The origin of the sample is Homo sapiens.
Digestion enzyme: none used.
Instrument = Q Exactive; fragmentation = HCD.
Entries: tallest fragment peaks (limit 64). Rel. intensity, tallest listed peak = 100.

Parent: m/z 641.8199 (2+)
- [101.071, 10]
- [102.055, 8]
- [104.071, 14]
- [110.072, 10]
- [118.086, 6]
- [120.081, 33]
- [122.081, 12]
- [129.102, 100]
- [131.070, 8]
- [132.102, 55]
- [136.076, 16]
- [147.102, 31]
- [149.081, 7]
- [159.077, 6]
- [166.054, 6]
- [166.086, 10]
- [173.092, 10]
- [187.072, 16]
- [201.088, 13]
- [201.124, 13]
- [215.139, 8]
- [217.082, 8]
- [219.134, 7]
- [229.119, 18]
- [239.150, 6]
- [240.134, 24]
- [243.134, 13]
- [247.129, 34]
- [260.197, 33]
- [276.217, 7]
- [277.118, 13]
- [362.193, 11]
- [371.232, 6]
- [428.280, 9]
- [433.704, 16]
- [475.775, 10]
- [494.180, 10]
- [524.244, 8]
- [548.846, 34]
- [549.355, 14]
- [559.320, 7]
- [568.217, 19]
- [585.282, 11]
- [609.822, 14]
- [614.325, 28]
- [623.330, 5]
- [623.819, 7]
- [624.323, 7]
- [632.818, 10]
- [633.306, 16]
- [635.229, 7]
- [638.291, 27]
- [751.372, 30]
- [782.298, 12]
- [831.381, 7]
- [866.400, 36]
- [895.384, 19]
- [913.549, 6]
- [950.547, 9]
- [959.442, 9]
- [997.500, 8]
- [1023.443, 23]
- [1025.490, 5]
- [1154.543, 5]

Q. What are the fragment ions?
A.
  132.102 y(1)
  120.081 imm F
  260.197 y(2)
  240.134 b(2)-18
  1023.443 b(8)
  895.384 b(7)
  633.306 prec-17^2
  609.822 prec-64^2
  782.298 b(6)
  632.818 prec-18^2
  101.071 imm Q
  959.442 b(8)-64
  102.055 imm E
  635.229 b(5)
  831.381 b(7)-64
  371.232 y(3)-17
  1154.543 y(9)
  1025.490 y(8)

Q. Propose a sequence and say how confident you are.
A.
  KEM[Oxidation]DDFLQKL (confidence 99%)

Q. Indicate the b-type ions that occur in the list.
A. b5, b6, b7 and b8.

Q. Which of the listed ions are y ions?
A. y1, y2, y8 and y9.

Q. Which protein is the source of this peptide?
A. Phosphomannomutase 2 (PMM2, O15305), residues 26 to 35.